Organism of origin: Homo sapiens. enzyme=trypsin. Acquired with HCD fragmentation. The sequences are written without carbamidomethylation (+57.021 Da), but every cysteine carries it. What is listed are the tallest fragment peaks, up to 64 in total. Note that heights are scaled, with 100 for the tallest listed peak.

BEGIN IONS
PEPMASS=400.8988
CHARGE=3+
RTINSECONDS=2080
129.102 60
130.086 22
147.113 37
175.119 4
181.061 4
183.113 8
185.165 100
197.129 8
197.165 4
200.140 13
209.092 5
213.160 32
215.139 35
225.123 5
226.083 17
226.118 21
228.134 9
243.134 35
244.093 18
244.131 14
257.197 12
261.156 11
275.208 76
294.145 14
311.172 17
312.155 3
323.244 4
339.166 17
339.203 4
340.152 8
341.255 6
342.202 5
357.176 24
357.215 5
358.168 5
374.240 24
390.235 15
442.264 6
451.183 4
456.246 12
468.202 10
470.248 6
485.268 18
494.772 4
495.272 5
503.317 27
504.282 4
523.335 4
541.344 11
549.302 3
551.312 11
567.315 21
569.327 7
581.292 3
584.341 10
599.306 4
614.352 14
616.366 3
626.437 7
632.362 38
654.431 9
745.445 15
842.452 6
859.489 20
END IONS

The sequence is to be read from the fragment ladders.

The 3+ precursor ion, m/z 400.8988, has neutral mass 1199.675 Da.

The y series is read from the C-terminus and starts from water plus a proton (19.018):
y1 147.113: +128.095 = K
y2 275.208: +128.095 = K
y3 390.235: +115.027 = a gap consistent with D
y4 503.317: +113.082 = L/I
y5 632.362: +129.045 = E
y6 745.445: +113.083 = L/I
y7 859.489: +114.044 = N
Gap from the last y ion to MH+: 341.19 = a stretch of undetermined residues

b ladder, starting at 1.007 for a proton, read from the N-terminus:
b2 213.160: +212.153 = a mass that would fit L/I + V
b3 342.202: +129.042 = E
b4 456.246: +114.044 = N
b5 569.327: +113.081 = L/I

Partial sequence: <gap 212.153>ENLEL<gap 115.027>KK. Each L may be isoleucine.

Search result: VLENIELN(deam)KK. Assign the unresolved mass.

Gap 212.153 -> VL (212.152)
Gap 115.027 -> N(deam) (115.027)
Its calculated mass is 1199.676 Da, and the precursor gives 1199.675.

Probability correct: 0.99
Annotation: 147.113 = y1, 275.208 = y2, 390.235 = y3, 503.317 = y4, 632.362 = y5, 745.445 = y6, 859.489 = y7, 494.772 = y8(2+), 551.312 = y9(2+), 213.160 = b2, 342.202 = b3, 456.246 = b4, 569.327 = b5, 129.102 = y1-H2O, 130.086 = y1-NH3, 257.197 = y2-H2O, 614.352 = y5-H2O, 185.165 = a2, 200.140 = internal NI-CO, 215.139 = internal LE-CO, 225.123 = internal LE-H2O, 226.083 = internal EN-H2O, 228.134 = internal NI, 243.134 = internal LE, 244.093 = internal EN, 244.131 = internal N(deam)K, 339.166 = internal LEN-H2O, 357.176 = internal LEN, 357.215 = internal LN(deam)K, 495.272 = y8(2+) M+1